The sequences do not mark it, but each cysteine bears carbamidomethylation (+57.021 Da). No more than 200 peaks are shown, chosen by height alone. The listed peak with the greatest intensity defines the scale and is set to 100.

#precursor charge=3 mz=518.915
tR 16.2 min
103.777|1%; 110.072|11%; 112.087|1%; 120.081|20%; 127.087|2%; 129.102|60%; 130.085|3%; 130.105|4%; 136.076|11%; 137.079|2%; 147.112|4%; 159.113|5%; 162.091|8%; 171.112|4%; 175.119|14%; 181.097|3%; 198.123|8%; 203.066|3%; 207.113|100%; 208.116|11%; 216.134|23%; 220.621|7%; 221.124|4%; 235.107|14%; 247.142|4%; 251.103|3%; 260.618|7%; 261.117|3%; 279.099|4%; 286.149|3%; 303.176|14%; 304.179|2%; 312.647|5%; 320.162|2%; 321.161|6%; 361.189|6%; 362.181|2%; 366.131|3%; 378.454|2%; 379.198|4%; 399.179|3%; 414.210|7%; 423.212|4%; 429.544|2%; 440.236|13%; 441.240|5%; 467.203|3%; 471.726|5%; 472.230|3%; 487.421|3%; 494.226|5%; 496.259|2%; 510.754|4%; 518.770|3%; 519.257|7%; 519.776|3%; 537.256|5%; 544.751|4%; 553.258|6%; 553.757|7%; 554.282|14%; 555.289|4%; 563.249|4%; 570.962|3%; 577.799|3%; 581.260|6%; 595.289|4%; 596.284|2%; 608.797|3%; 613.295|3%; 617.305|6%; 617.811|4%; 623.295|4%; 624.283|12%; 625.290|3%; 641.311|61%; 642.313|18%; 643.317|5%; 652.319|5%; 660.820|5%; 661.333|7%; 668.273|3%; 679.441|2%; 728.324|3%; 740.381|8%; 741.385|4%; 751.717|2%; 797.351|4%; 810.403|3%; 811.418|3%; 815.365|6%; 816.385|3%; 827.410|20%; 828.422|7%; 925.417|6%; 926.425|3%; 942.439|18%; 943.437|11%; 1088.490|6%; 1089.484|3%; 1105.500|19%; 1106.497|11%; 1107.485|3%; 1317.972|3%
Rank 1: SFSKYDSVSNHQR
Assignment confidence: very strong, 99%
Molecular formula: C66H99N21O23 | Bond coverage: 11 of 12 | Measured neutral mass: 1553.723 Da | Order not fixed by the main ion series: S1-F2
Assignments: 110.072: Imm-H, 112.087: Imm-R-NH3, 120.081: Imm-F, 136.076: Imm-Y, 137.079: Imm-Y 13C, 175.119: y_1, 198.123: internal SK-H2O, 203.066: internal DS, 207.113: a_2, 208.116: a_2 13C, 216.134: internal SK, 220.621: y_3^2+, 221.124: y_3^2+ 13C, 235.107: b_2, 251.103: internal YD-CO, 279.099: internal YD, 286.149: y_2-NH3, 303.176: y_2, 304.179: y_2 13C, 312.647: y_5-NH3^2+, 321.161: y_5^2+, 361.189: internal SKY-H2O, 362.181: y_6-NH3^2+, 366.131: internal YDS, 379.198: internal SKY, 399.179: b_7-H2O^2+, 414.210: y_7^2+, 423.212: y_3-NH3, 440.236: y_3, 441.240: y_3 13C, 467.203: internal SNHQ, 471.726: y_8^2+, 472.230: y_8^2+ 13C, 494.226: internal SKYD, 537.256: y_4-NH3, 544.751: y_9-NH3^2+, 553.258: y_9^2+, 553.757: y_9^2+ 13C, 554.282: y_4, 555.289: y_4 13C, 595.289: b_5-H2O, 608.797: y_10-NH3^2+, 613.295: b_5, 617.305: y_10^2+, 617.811: y_10^2+ 13C, 623.295: y_5-H2O, 624.283: y_5-NH3, 625.290: y_5-NH3 13C, 641.311: y_5, 642.313: y_5 13C, 643.317: y_5 13C2, 660.820: y_11^2+, 728.324: b_6, 740.381: y_6, 741.385: y_6 13C, 797.351: b_7-H2O, 815.365: b_7, 827.410: y_7, 925.417: y_8-NH3, 926.425: y_8-NH3 13C, 942.439: y_8, 943.437: y_8 13C, 1088.490: y_9-NH3, 1089.484: y_9-NH3 13C, 1105.500: y_9, 1106.497: y_9 13C

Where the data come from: Sample details: run type: standard. Peptide fragmentation: HCD. No biological sample was used; the peptides were synthesised.